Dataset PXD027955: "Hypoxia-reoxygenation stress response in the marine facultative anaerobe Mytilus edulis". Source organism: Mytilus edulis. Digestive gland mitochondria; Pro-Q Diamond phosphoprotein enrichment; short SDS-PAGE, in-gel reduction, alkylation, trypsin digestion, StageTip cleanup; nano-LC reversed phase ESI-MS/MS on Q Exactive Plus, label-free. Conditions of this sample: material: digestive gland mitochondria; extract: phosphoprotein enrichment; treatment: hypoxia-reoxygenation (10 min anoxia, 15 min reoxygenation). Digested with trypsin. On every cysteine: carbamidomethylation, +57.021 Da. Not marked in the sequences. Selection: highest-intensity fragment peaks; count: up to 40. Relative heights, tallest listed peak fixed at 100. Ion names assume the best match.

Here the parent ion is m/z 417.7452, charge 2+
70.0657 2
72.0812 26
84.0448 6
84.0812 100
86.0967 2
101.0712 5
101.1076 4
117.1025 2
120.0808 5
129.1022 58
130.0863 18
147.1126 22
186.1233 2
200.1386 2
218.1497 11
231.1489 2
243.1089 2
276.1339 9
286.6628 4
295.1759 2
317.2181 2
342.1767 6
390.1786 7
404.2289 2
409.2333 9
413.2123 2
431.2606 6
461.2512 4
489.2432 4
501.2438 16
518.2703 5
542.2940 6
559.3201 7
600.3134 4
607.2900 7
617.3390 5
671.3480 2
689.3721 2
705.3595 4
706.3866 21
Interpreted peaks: y1 = 147.1126 | y2 = 218.1497 | y3 = 317.2181 | y4 = 431.2606 | y5 = 559.3201 | y6 = 706.3866 | b3 = 404.2289 | b4 = 518.2703 | b5 = 617.3390 | y1-18 = 129.1022 | y1-17 = 130.0863 | y2-18 = 200.1386 | y5-17 = 542.2940 | b4-17 = 501.2438 | b5-17 = 600.3134 | b6-17 = 671.3480 | a1 = 101.1076 | precursor-17^2 = 409.2333 | internal QN = 243.1089 | internal FQ = 276.1339 | internal QNV = 342.1767 | internal FQN = 390.1786 | internal QNVA = 413.2123 | internal FQNV = 489.2432 | immonium V = 72.0812 | immonium Q-17 = 84.0448 | immonium K-17 = 84.0812 | immonium Q = 101.0712 | immonium F = 120.0808
Best match: KFQNVAK
Confidence: 99%
Modifications: none
Elemental formula: C38H63N11O10
Explained intensity: 92%
Backbone bonds with an ion: 6 of 6
Organism: Mytilus edulis
Stretches of unproven order: none